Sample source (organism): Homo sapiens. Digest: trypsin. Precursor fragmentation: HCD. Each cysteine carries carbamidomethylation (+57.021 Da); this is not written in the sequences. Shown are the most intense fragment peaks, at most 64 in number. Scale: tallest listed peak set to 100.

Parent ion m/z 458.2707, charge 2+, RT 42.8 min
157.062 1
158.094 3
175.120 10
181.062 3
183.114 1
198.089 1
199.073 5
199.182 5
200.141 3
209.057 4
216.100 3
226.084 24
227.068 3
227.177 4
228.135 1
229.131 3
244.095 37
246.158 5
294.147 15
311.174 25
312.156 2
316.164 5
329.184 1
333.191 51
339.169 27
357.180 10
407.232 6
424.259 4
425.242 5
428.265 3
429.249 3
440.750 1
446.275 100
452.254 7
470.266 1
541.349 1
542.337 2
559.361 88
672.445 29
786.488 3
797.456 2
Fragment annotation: 175.120 y1 +R, 246.158 y2 +A, 333.191 y3 +S, 446.275 y4 +L, 559.361 y5 +L, 672.445 y6 +I, 786.488 y7 +N, 244.095 b2 +EN, 357.180 b3 +I, 470.266 b4 +L, 158.094 y1-NH3, 229.131 y2-NH3, 316.164 y3-NH3, 428.265 y4-H2O, 429.249 y4-NH3, 541.349 y5-H2O, 542.337 y5-NH3, 226.084 b2-H2O, 227.068 b2-NH3, 339.169 b3-H2O, 452.254 b4-H2O, 216.100 a2, 329.184 a3, 199.182 internal IL-CO, 200.141 internal NI-CO, 227.177 internal IL, 228.135 internal NI
Peptide: ENILLSAR [firm]
Elemental formula: C39H70N12O13
Theoretical neutral mass: 914.5185 Da
Mass error: +9.1 ppm
Bonds covered: 7 of 7